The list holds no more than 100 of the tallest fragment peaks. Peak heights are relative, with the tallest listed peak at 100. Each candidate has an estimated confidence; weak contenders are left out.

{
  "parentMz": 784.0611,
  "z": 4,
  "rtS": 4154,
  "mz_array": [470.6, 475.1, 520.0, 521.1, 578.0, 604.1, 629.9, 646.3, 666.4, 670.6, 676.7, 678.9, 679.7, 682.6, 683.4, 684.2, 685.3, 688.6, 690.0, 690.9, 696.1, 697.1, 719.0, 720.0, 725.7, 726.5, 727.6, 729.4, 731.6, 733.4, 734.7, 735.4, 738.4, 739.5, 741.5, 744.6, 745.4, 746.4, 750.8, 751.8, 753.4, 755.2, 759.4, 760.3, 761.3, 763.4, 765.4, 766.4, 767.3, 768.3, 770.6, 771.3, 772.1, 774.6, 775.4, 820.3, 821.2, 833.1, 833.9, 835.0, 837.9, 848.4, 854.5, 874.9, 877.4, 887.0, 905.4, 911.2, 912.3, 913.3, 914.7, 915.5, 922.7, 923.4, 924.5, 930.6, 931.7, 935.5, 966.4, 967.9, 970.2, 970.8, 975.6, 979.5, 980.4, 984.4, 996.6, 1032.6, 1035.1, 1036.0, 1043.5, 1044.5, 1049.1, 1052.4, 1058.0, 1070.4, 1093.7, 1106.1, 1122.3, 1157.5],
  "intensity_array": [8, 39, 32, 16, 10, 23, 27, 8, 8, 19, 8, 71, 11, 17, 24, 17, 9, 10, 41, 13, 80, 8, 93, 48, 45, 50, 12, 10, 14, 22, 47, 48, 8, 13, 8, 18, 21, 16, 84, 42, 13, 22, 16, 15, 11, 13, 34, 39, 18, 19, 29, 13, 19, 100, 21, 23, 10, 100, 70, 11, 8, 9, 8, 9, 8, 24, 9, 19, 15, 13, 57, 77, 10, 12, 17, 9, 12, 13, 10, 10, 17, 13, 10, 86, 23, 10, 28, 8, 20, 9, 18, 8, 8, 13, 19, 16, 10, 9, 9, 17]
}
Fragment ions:
475.1 → y(4)
604.1 → y(5)
733.4 → y(6)
820.3 → y(7)
1032.6 → y(17) 2+
1106.1 → y(18) 2+
923.4 → b(9)
1070.4 → b(10)
984.4 → b(17) 2+
1058.0 → b(18) 2+
1093.7 → b(19) 2+
1157.5 → b(20) 2+
905.4 → b(9)-H2O
935.5 → b(17)-H3PO4 2+
821.2 → y(7) 13C
Sequences that fit:
* EGTQASEGYFS(ph)QSQEEEFAQSEEPC(cam)AK [uncertain]
* EGTQASEGYFSQS(ph)QEEEFAQSEEPC(cam)AK [uncertain]
The fragments leave the site open.
Taxon: Mus musculus; Precursor neutral mass: 3132.215 Da

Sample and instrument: The origin of the sample is Mus musculus. The sample: material: hippocampus; time: 9 months of age; extract: TiO2-enriched phosphopeptides. Peptides were produced with trypsin as the protease. Data were collected with CID fragmentation on LTQ Orbitrap Elite. Expect fragment mass errors of up to 0.5 m/z.